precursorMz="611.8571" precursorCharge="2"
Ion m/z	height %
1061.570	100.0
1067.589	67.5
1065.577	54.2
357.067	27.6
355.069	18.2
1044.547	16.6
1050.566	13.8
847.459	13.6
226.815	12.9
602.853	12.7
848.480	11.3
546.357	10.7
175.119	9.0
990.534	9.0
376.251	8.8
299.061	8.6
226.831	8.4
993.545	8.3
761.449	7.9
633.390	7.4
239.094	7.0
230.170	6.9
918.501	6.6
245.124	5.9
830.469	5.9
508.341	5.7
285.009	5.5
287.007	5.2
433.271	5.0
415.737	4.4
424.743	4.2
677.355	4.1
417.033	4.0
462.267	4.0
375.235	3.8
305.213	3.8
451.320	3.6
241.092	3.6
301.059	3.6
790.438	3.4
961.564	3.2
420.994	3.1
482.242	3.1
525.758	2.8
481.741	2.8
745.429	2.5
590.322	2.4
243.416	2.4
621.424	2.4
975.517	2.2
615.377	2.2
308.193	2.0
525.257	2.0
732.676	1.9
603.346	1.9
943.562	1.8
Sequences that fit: {"(tmtpro)-AGLSQSLSR": "confident"}
Mods: a TMTpro tag on the N-terminus
Chemical formula: C45[13C]7H92N14[15N]2O17
Monoisotopic mass: 1221.7002 Da
Precursor error: -0.4 ppm
Matched intensity: 23%
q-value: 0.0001
Assigned peaks: 175.12 (y1), 245.12 (y2-NH3), 305.21 (whole tag), 375.24 (y3), 376.25 (b1), 433.27 (b2), 462.27 (y4), 546.36 (b3), 590.32 (y5), 602.85 (p-H2O++), 603.35 (p-NH3++), 615.38 (b4-H2O), 633.39 (b4), 677.36 (y6), 761.45 (b5), 790.44 (y7), 830.47 (b6-H2O), 847.46 (y8), 848.48 (b6), 961.56 (b7)

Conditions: Protease: trypsin. Tandem mass spectra were obtained on Orbitrap Fusion Lumos.